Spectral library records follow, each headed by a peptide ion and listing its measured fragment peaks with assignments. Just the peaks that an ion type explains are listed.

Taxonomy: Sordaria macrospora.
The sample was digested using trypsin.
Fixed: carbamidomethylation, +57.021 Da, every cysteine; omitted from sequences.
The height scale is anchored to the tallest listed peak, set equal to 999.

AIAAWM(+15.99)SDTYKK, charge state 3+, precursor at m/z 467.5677
129.102 194 y1-H2O
130.087 70 y1-NH3
136.076 40 immonium Y
143.082 56 int AA
147.113 109 y1
157.134 999 a2
159.092 420 immonium W
185.128 249 b2
230.129 62 int AW-CO
256.165 31 b3
257.197 13 y2-H2O
258.125 50 int AW
275.208 77 y2
292.165 36 int YK
304.115 13 int SDT
329.161 84 int AAW
334.122 38 int WM(+15.99)
393.210 17 int TYK
438.271 29 y3
444.708 13 y7²⁺
476.195 37 int AAWM(+15.99)
529.232 78 y8-NH3²⁺
539.318 104 y4
541.268 46 y9-CH4SO²⁺
573.268 87 y9²⁺
654.349 56 y5
723.365 35 y6-H2O
741.378 335 y6
824.413 232 y7-CH4SO
870.403 34 y7-H2O
888.413 344 y7
1010.496 95 y8-CH4SO
1074.490 335 y8
1152.567 73 y10-CH4SO
1216.564 192 y10
P(correct): 0.99

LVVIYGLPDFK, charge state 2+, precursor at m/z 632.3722
120.081 39 immonium F
129.102 58 y1-H2O
130.086 12 y1-NH3
136.076 68 immonium Y
147.113 30 y1
185.165 902 a2
199.144 31 int VV
213.087 90 int PD
213.159 999 b2
221.091 17 int YG
276.171 29 y2-H2O
277.155 44 y2-NH3
294.181 314 y2
294.215 11 b3-H2O
312.228 402 b3
334.177 64 int IYG
360.156 79 int PDF
376.221 57 int VIY
397.318 37 a4
409.207 21 y3
425.312 43 b4
433.244 59 int VIYG
447.257 17 int IYGL
488.251 66 y4-H2O
506.260 803 y4
619.350 71 y5
676.367 396 y6
821.411 15 y7-H2O
839.427 727 y7
952.515 316 y8
1051.581 337 y9
P(correct): 0.99

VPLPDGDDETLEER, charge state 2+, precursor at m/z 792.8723
169.133 423 a2
175.119 129 y1
197.128 999 b2
292.203 28 b3-H2O
304.161 252 y2
310.212 270 b3
385.133 77 int PDGD
433.202 47 y3
500.162 46 int PDGDD
546.288 25 y4
629.763 39 y11-NH3²⁺
638.270 373 y11²⁺
647.332 82 y5
758.360 25 y6-H2O
776.378 251 y6
891.412 143 y7
1063.453 422 y9
1178.478 219 y10
1179.481 281 y10 M+1
1257.529 26 y11-H2O
1275.538 662 y11
P(correct): 0.99

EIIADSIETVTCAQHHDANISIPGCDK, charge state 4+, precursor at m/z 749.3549
215.139 471 a2
225.124 49 b2-H2O
243.134 210 b2
256.094 65 int ADS-H2O
274.103 79 int ADS
288.626 18 y5²⁺
298.140 58 int DSI-H2O
300.154 45 int IAD
312.154 16 int SIE-H2O
315.111 42 int PGC
316.150 15 int DSI
330.166 32 int SIE
338.206 137 b3-H2O
356.218 19 b3
387.189 52 int IADS
409.244 30 b4-H2O
422.170 29 y3
430.138 90 int PGCD
479.191 39 y4
558.235 63 y5-H2O
576.245 999 y5
689.326 61 y6
776.365 116 y7
889.440 20 y8
1003.457 30 y18-NH3²⁺
1053.969 16 y19-NH3²⁺
1074.516 43 y10
1117.993 16 y20-H2O²⁺
1118.492 68 y20-NH3²⁺
1189.536 19 y11
1326.589 58 y12
1662.738 36 y15
1822.793 132 y16
1923.841 381 y17
2022.896 123 y18
2123.956 366 y19
2253.004 342 y20
2366.091 31 y21
2622.169 31 y24-NH3
P(correct): 0.99

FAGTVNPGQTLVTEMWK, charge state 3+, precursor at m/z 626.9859
130.086 63 y1-NH3
147.112 120 y1
155.082 107 int PG
159.091 132 immonium W
183.113 46 int TV-H2O
187.144 147 int TL-CO
191.118 506 a2
201.122 40 int TV
212.103 105 int NP
214.118 48 int VN
215.140 71 int TL
219.113 393 b2
230.113 68 int QT
231.097 118 int TE
276.134 62 b3
283.141 359 int PGQ
312.153 51 int VTE-H2O
316.165 50 y2-NH3
330.167 49 int VTE
333.193 475 y2
359.172 92 b4-H2O
362.137 120 int TEM
377.181 83 b4
384.184 128 int PGQT
458.239 129 b5-H2O
461.206 57 int VTEM
464.233 279 y3
572.280 155 b6-H2O
573.272 131 b6-NH3
575.267 51 y4-H2O
590.292 355 b6
593.272 155 y4
694.322 771 y5
727.346 52 b8-NH3
743.368 67 y13-NH3²⁺
744.360 64 b8
793.388 999 y6
872.425 49 b9
906.473 256 y7
973.461 73 b10
1007.518 432 y8
1192.591 63 y10
1271.641 93 y11-H2O
1272.635 126 y11-NH3
1289.650 68 y11
P(correct): 0.99